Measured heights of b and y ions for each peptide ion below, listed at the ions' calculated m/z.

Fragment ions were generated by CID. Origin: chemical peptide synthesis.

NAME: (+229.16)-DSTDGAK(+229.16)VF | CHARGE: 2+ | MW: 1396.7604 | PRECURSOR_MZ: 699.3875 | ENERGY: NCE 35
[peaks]
  648.304|999 <b4>
  750.471|959 <y5>
  567.314|679 <b7++>
  616.848|539 <b8++>
  1053.578|190 <y8>
  345.197|160 <b1>
  622.413|90 <y3>
  865.498|80 <y6>
  776.362|70 <b6>
  966.546|60 <y7>
  432.229|50 <b2>
  533.277|50 <b3>
  705.325|30 <b5>
END

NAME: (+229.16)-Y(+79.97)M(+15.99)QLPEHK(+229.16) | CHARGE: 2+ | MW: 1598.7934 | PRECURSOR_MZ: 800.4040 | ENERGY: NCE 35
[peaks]
  739.430|999 <y4>
  861.378|629 <b4>
  513.335|450 <y2>
  376.276|300 <y1>
  1087.473|270 <b6>
  1224.532|160 <b7>
  852.514|150 <y5>
  748.294|140 <b3>
  473.200|80 <b1>
  612.770|80 <b7++>
  1127.608|60 <y7>
  620.235|50 <b2>
  642.377|40 <y3>
  980.573|30 <y6>
  958.431|20 <b5>
END

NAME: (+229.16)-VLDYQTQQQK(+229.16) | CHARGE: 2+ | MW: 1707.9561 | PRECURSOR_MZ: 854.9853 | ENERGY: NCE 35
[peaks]
  557.350|999 <b3>
  1152.621|859 <y7>
  1380.732|250 <y9>
  329.239|180 <b1>
  1267.648|180 <y8>
  376.276|140 <y1>
  442.323|140 <b2>
  632.393|140 <y3>
  861.499|140 <y5>
  720.413|130 <b4>
  989.558|130 <y6>
  504.334|110 <y2>
  1333.695|110 <b9>
  760.451|100 <y4>
  1077.578|100 <b7>
  1205.636|90 <b8>
  949.519|70 <b6>
  848.472|60 <b5>
END

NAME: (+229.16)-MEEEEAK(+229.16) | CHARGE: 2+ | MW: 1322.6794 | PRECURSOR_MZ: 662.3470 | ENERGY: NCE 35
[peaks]
  619.296|999 <b3>
  447.313|919 <y2>
  877.381|804 <b5>
  490.253|746 <b2>
  834.441|632 <y5>
  748.339|597 <b4>
  705.398|586 <y4>
  963.483|574 <y6>
  376.276|551 <y1>
  576.355|517 <y3>
  948.418|390 <b6>
  361.211|310 <b1>
  482.245|11 <y6++>
END

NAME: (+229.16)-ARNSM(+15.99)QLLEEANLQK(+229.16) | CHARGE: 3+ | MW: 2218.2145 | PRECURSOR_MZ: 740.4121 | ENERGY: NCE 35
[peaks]
  802.498|999 <y5>
  709.369|951 <b10++>
  858.451|856 <b13++>
  504.334|809 <y2>
  801.909|666 <b12++>
  644.848|571 <b9++>
  376.276|428 <y1>
  922.480|428 <b14++>
  617.418|380 <y3>
  580.326|333 <b8++>
  931.541|285 <y6>
  523.784|238 <b7++>
  707.909|190 <y10++>
  1060.584|190 <y7>
  467.242|95 <b6++>
  744.888|95 <b11++>
  1173.668|95 <y8>
  933.477|48 <b6>
  1046.561|48 <b7>
  1159.646|48 <b8>
END

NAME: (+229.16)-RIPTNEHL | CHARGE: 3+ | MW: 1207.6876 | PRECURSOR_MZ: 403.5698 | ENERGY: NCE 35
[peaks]
  539.304|999 <b7++>
  470.774|599 <b6++>
  386.271|50 <b1>
  132.102|30 <y1>
  269.161|20 <y2>
  406.253|20 <b5++>
  193.639|10 <b1++>
  349.232|10 <b4++>
  355.677|10 <y6++>
  512.246|10 <y4>
  940.541|10 <b6>
END

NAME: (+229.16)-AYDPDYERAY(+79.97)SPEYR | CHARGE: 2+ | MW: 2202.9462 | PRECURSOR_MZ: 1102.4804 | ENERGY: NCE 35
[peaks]
  579.298|999 <b3>
  1625.663|589 <y12>
  1528.610|240 <y11>
  791.377|230 <b5>
  1413.583|190 <y10>
  764.809|150 <y11++>
  813.335|110 <y12++>
  464.271|50 <b2>
  564.278|40 <y4>
  1083.483|40 <b7>
  1866.778|40 <b13>
  338.182|30 <y2>
  952.380|30 <y14++>
  965.376|30 <y7>
  1015.425|30 <b14++>
  1121.478|30 <y8>
  651.310|20 <y5>
  676.350|20 <b4>
  894.339|20 <y6>
  1239.584|20 <b8>
  561.242|10 <y8++>
  707.295|10 <y10++>
  933.893|10 <b13++>
  954.441|10 <b6>
  1250.520|10 <y9>
  1310.621|10 <b9>
  1640.683|10 <b11>
  1740.690|10 <y13>
END

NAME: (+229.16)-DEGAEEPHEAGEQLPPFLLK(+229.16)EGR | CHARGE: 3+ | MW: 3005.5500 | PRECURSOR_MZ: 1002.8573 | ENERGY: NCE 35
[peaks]
  1285.783|999 <y9>
  861.394|747 <b14++>
  860.383|666 <b6>
  643.395|484 <y9++>
  1074.094|404 <y17++>
  804.852|333 <b13++>
  612.273|282 <b9++>
  647.791|242 <b10++>
  731.341|242 <b5>
  892.517|151 <y14++>
  740.823|141 <b12++>
  957.436|121 <b7>
  1188.730|111 <y8>
  1267.166|111 <y21++>
  958.447|101 <b16++>
  1398.867|101 <y10>
  1223.538|91 <b9>
  345.197|81 <b1>
  602.298|81 <b4>
  831.525|81 <y5>
  1721.782|81 <b14>
  547.751|71 <b8++>
  676.302|71 <b11++>
  1094.495|71 <b8>
  474.240|61 <b2>
  944.609|61 <y6>
  1331.687|61 <y22++>
  1416.726|61 <b22++>
  718.441|50 <y4>
  1323.694|50 <b20++>
  763.966|40 <y11++>
  1025.568|40 <y16++>
  531.261|30 <b3>
  594.869|30 <y8++>
  1091.677|30 <y7>
  1138.615|30 <y18++>
  1294.575|30 <b10>
  1480.639|30 <b12>
  1526.926|30 <y11>
  1712.990|30 <y13>
  1784.027|30 <y14>
  828.488|20 <y12++>
  856.998|20 <y13++>
  909.921|20 <b15++>
  1031.981|20 <b17++>
  1088.523|20 <b18++>
  1388.216|20 <b21++>
  1608.698|20 <b13>
  1655.968|20 <y12>
  546.342|10 <y7++>
  699.937|10 <y10++>
  1203.137|10 <y19++>
  1238.655|10 <y20++>
  1351.596|10 <b11>
END

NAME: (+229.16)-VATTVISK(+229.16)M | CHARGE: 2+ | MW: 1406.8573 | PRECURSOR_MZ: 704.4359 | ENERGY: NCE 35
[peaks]
  629.910|999 <b8++>
  1079.633|918 <y8>
  594.348|594 <y3>
  1008.596|486 <y7>
  602.371|459 <b4>
  814.524|405 <b6>
  329.239|378 <b1>
  907.548|378 <y6>
  400.276|324 <b2>
  806.501|324 <y5>
  507.316|297 <y2>
  501.323|243 <b3>
  707.432|135 <y4>
  901.556|108 <b7>
  540.320|54 <y8++>
END

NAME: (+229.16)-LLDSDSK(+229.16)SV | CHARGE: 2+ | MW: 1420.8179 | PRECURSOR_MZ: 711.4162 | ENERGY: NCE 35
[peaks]
  571.365|999 <b3>
  649.408|799 <y4>
  851.467|649 <y6>
  773.424|509 <b5>
  562.376|300 <y3>
  343.254|270 <b1>
  456.338|170 <b2>
  966.494|150 <y7>
  1079.578|110 <y8>
  652.877|60 <b8++>
  540.293|50 <y8++>
  658.397|40 <b4>
  764.435|40 <y5>
  860.456|30 <b6>
END

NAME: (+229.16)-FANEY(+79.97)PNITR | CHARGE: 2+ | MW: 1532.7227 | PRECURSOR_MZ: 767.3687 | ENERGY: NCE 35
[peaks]
  691.361|999 <b4>
  843.376|899 <y6>
  934.391|859 <b5>
  1157.499|789 <y9>
  377.239|549 <b1>
  600.346|549 <y5>
  1086.462|500 <y8>
  562.319|410 <b3>
  1258.571|350 <b8>
  448.276|340 <b2>
  1145.487|220 <b7>
  276.167|190 <y2>
  1359.618|180 <b9>
  972.419|140 <y7>
  389.251|100 <y3>
  486.713|100 <y7++>
  300.677|60 <y5++>
  579.253|50 <y9++>
  503.294|40 <y4>
  1031.444|30 <b6>
END

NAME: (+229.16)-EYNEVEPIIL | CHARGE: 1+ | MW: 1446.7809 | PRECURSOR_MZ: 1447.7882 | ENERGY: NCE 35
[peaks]
  993.473|999 <b6>
  1316.694|569 <b9>
  1203.609|370 <b8>
  864.430|320 <b5>
  765.362|250 <b4>
  1090.525|70 <b7>
  636.319|60 <b3>
  522.276|30 <b2>
END

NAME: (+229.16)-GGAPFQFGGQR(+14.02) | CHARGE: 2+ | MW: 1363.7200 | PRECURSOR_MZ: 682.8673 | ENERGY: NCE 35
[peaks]
  950.484|999 <y8>
  415.250|649 <b3>
  787.430|579 <b6>
  659.371|400 <b5>
  1176.600|390 <b10>
  344.213|300 <b2>
  934.498|250 <b7>
  991.520|150 <b8>
  1048.541|150 <b9>
  1078.543|150 <y10>
  578.305|140 <y5>
  1021.521|140 <y9>
  287.192|110 <b1>
  431.236|70 <y4>
  853.432|70 <y7>
  512.303|50 <b4>
  706.363|50 <y6>
  374.215|30 <y3>
  475.746|30 <y8++>
  317.193|20 <y2>
  427.219|10 <y7++>
END